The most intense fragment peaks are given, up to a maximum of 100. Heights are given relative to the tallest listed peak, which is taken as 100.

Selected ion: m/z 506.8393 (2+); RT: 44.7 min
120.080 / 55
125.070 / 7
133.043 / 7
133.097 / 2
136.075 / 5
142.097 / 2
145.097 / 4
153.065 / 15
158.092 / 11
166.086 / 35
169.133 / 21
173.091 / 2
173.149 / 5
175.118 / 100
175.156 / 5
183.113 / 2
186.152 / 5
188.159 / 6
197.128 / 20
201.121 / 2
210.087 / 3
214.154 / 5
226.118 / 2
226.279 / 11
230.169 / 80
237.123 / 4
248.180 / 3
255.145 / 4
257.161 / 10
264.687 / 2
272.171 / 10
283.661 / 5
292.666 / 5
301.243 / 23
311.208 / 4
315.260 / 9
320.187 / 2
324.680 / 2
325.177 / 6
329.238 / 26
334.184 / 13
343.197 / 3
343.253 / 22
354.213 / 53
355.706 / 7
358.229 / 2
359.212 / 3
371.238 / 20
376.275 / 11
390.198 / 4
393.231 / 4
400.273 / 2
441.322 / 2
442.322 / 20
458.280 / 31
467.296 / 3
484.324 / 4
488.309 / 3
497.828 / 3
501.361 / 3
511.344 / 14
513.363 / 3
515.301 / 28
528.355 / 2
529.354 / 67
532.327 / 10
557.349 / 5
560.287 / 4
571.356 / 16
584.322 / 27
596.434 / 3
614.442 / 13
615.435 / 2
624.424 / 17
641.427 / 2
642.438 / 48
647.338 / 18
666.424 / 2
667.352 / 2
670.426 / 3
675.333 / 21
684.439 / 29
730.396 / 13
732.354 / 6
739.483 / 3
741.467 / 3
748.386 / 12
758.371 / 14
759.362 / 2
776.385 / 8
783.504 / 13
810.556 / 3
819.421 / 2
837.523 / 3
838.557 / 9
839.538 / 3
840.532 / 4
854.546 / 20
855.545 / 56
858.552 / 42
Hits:
#1 [TMT6plex]-VLSIPVR (50%)
#2 [TMT6plex]-VLSLPVR (50%)
Measured neutral mass: 1011.664 Da
Fragment ions, taking the likeliest candidate: {"175.118": "y1 +R", "371.238": "y3 +PV", "484.324": "y4 +I", "571.356": "y5 +S", "684.439": "y6 +L", "329.238": "b1 +[TMT6plex]-V", "442.322": "b2 +L", "529.354": "b3 +S", "642.438": "b4 +I", "739.483": "b5 +P", "838.557": "b6 +V", "158.092": "y1-NH3", "257.161": "y2-NH3", "354.213": "y3-NH3", "467.296": "y4-NH3", "666.424": "y6-H2O", "511.344": "b3-H2O", "624.424": "b4-H2O", "301.243": "a1", "501.361": "a3", "614.442": "a4", "497.828": "precursor-H2O++", "230.169": "cleaved tag"}

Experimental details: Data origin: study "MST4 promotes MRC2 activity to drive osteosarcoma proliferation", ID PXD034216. The sample comes from Homo sapiens. The digest was prepared with trypsin. Setup: Orbitrap Fusion, HCD.